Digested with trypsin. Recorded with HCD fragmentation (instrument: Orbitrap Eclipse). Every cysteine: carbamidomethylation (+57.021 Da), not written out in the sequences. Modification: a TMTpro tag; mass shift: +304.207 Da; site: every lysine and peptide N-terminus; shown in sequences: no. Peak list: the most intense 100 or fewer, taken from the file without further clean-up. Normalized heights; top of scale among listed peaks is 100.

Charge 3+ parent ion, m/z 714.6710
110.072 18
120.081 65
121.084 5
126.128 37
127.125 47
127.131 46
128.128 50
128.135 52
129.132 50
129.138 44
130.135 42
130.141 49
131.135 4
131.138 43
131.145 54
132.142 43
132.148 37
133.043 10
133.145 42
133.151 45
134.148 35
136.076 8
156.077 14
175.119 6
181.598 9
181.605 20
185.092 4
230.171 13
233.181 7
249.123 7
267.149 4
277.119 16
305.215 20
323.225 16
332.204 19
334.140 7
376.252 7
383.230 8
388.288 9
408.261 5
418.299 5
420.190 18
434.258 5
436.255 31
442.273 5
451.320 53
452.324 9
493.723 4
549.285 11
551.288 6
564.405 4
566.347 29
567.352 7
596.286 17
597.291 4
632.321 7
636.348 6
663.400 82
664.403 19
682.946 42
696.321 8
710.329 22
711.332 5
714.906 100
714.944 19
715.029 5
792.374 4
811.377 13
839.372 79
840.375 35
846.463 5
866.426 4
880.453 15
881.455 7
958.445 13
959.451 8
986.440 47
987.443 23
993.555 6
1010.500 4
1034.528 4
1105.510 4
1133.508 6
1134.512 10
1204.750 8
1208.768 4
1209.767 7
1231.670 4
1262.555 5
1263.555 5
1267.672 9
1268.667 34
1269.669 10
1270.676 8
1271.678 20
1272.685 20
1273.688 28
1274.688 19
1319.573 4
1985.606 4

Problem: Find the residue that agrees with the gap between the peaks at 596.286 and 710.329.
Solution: The interval measures 114.043 and matches asparagine (N), residue mass 114.043.

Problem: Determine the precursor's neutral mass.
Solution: 2140.991 Da, i.e. (m/z − 1.00728) × 3.

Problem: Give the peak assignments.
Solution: y1 +K (451.320); y2 +D (566.347); y3 +P (663.400); y3(2+) (332.204); y5 +GC (880.453); b1 +M (436.255); b2 +C (596.286); b3 +N (710.329); b4 +E (839.372); b5 +F (986.440); b6 +F (1133.508); b7 +E (1262.555); b8 +G (1319.573); a1 (408.261); a4 (811.377); a5 (958.445); a6 (1105.510); int(EF-CO) (249.123); int(EF) (277.119); int(FEG) (334.140); immonium F (120.081); immonium C(cam) (133.043); whole tag (305.215); reporter ion (126.128); reporter ion (127.125); reporter ion (127.131); reporter ion (128.128); reporter ion (128.135); reporter ion (129.132); reporter ion (129.138); reporter ion (130.135); reporter ion (130.141); reporter ion (131.135); reporter ion (131.138); reporter ion (131.145); reporter ion (132.142); reporter ion (132.148); reporter ion (133.145); reporter ion (133.151); reporter ion (134.148); immonium F iso1 (121.084); y1 iso1 (452.324); y2 iso1 (567.352); b2 iso1 (597.291); y3 iso1 (664.403); b3 iso1 (711.332); b4 iso1 (840.375); y5 iso1 (881.455); a5 iso1 (959.451); b5 iso1 (987.443); b7 iso1 (1263.555)

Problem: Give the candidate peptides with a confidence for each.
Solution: MCNEFFEGCPDK - secure, 99%

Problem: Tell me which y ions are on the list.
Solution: y1, y2, y3 and y5.